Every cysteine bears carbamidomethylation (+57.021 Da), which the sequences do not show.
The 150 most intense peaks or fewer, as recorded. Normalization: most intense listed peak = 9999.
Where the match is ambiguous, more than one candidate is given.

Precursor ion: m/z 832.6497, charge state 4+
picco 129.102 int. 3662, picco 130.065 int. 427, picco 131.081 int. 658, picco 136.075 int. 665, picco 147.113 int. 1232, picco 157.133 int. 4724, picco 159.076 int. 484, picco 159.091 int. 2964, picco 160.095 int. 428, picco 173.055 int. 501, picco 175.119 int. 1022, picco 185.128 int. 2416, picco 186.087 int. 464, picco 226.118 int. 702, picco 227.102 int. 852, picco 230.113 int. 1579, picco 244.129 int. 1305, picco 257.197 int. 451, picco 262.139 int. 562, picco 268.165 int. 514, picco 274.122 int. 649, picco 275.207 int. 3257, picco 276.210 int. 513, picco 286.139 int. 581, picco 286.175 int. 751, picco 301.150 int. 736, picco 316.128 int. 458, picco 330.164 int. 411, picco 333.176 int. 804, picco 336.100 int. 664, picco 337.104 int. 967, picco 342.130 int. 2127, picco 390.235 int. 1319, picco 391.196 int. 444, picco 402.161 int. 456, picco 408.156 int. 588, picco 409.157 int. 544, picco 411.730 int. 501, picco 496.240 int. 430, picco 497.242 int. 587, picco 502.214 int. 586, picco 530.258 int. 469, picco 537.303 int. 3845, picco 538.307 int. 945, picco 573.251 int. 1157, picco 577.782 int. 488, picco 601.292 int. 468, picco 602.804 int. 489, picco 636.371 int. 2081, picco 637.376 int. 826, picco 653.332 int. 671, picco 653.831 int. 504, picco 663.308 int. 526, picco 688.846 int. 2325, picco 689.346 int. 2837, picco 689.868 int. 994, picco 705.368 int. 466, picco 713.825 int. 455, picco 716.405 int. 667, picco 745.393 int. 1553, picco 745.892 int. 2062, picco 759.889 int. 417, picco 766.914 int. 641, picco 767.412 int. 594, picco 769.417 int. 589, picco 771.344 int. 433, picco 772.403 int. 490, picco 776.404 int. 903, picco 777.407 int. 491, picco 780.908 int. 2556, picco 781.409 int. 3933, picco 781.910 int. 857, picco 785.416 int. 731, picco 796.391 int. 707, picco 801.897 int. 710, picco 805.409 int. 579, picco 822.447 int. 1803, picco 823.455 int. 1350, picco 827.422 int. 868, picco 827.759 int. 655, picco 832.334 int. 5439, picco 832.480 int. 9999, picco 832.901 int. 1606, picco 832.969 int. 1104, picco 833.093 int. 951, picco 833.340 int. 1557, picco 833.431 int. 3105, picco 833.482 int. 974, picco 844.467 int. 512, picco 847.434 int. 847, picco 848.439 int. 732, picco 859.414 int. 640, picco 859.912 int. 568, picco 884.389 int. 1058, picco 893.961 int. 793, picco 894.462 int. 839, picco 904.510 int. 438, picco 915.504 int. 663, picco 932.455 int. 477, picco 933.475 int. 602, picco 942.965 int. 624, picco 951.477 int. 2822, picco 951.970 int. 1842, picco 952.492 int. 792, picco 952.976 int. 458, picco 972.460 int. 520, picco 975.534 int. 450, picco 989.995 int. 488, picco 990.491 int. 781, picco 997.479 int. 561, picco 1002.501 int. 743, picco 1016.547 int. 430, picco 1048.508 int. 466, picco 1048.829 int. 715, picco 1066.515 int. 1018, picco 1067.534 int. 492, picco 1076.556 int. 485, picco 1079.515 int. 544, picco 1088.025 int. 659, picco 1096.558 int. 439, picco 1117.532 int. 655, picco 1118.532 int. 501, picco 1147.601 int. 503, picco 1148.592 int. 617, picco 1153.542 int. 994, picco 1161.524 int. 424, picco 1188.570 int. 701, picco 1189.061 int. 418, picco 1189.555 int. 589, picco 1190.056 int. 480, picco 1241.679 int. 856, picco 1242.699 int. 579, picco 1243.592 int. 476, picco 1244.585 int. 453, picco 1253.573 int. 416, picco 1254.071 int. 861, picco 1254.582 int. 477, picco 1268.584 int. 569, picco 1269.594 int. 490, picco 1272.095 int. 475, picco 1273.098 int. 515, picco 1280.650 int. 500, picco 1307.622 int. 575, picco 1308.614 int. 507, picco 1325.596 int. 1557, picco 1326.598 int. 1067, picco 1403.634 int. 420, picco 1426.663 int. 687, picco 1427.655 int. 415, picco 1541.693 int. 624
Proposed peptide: AITQGN[Deamidated]KAPARPAPDAPEDTGDSDEWVFDKK (confidence 0.70); alternatively AITQ[Deamidated]GNKAPARPAPDAPEDTGDSDEWVFDKK (confidence 0.30)
Source protein: Myosin-binding protein C, cardiac-type (MYBPC3, Q14896) | Neutral mass: 3326.570 Da
Fragment assignments, taking the likeliest candidate: 129.102 y1-H2O, 131.081 internal TG-CO, 147.113 y1, 157.133 a2, 159.076 internal TG, 159.091 imm(W), 160.095 imm(W) iso1, 173.055 internal GN[Deamidated], 185.128 b2, 186.087 internal QG, 227.102 internal PE, 230.113 internal TQ, 244.129 internal N[Deamidated]K, 257.197 y2-H2O, 268.165 b3-H2O, 275.207 y2, 276.210 y2 iso1, 286.175 b3, 301.150 internal GN[Deamidated]K, 316.128 internal EW, 342.130 internal PED, 390.235 y3, 391.196 internal FDK, 402.161 internal TQGN[Deamidated], 411.730 y6++, 537.303 y4, 538.307 y4 iso1, 636.371 y5, 637.376 y5 iso1, 663.308 y11++, 713.825 y12++, 745.393 b15++, 745.892 b15++ iso1, 771.344 y13++, 772.403 b16-NH3++, 780.908 b16++, 781.409 b16++ iso1, 781.910 b16++ iso2, 785.416 b8, 805.409 y6-NH3, 822.447 y6, 823.455 y6 iso1, 884.389 y15++, 893.961 b18++, 894.462 b18++ iso1, 933.475 y7-H2O, 942.965 b19-NH3++, 951.477 y7, 1048.508 y29+++, 1066.515 y8, 1079.515 b22-NH3++, 1088.025 b22++, 1153.542 y9, 1253.573 b25++, 1254.071 b25++ iso1, 1254.582 b25++ iso2, 1268.584 y10, 1269.594 y10 iso1, 1272.095 y23++, 1307.622 y24++, 1325.596 y11, 1326.598 y11 iso1, 1426.663 y12, 1427.655 y12 iso1, 1541.693 y13

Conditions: This sample is of Homo sapiens origin. Sample details: clinical group: histologically normal; time: fetal; material: heart; extract: basic reversed-phase peptide fractionation; method: basic reversed-phase fractionation, LTQ Orbitrap Elite; fraction: 10. Proteins were subjected to digestion with trypsin. The peptide ions were fragmented by HCD.